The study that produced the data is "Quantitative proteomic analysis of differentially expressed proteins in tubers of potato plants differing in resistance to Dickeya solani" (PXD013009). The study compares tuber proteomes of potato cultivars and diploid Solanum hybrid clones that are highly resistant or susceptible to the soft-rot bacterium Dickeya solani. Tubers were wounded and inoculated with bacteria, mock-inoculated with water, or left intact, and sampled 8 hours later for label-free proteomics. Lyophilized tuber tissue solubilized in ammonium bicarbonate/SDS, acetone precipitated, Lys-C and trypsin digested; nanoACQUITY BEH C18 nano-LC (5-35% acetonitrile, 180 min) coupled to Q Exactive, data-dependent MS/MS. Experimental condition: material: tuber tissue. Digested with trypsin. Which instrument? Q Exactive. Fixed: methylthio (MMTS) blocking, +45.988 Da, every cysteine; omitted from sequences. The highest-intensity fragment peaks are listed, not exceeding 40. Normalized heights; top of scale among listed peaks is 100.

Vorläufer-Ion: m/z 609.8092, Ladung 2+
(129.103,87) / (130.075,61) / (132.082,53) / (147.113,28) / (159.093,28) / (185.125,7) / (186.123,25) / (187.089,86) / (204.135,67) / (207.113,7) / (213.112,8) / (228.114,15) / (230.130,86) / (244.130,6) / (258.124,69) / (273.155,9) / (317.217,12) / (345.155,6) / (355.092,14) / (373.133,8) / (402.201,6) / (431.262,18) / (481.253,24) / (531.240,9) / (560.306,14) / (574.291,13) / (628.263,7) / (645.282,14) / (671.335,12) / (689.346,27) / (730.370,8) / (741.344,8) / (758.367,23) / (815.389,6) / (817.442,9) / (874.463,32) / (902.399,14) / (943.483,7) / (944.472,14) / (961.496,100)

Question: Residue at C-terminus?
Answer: Lysine (K)

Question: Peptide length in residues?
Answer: It has 11 residues.

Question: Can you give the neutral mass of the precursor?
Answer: M = (m/z − 1.00728) × 2 = 1217.604 Da.

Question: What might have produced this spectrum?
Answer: AWSGKEENIGK
Estimated probability: 99%
Also possible: none found

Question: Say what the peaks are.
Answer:
m/z 147.113: y1
m/z 204.135: y2
m/z 317.217: y3
m/z 431.262: y4
m/z 560.306: y5
m/z 689.346: y6
m/z 817.442: y7
m/z 874.463: y8
m/z 961.496: y9
m/z 481.253: y9^2
m/z 574.291: y10^2
m/z 258.124: b2
m/z 345.155: b3
m/z 902.399: b8
m/z 129.103: y1-H2O
m/z 186.123: y2-H2O
m/z 671.335: y6-H2O
m/z 943.483: y9-H2O
m/z 944.472: y9-NH3
m/z 230.130: a2
m/z 273.155: internal SGK
m/z 373.133: internal EEN
m/z 402.201: internal SGKE
m/z 159.093: W immonium

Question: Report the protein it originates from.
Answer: Fructose-bisphosphate aldolase (KY290_006001, A0ABQ7WFR4), residues 307 to 317; it is shared, with other genes numbering 3.

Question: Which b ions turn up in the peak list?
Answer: b2, b3 and b8.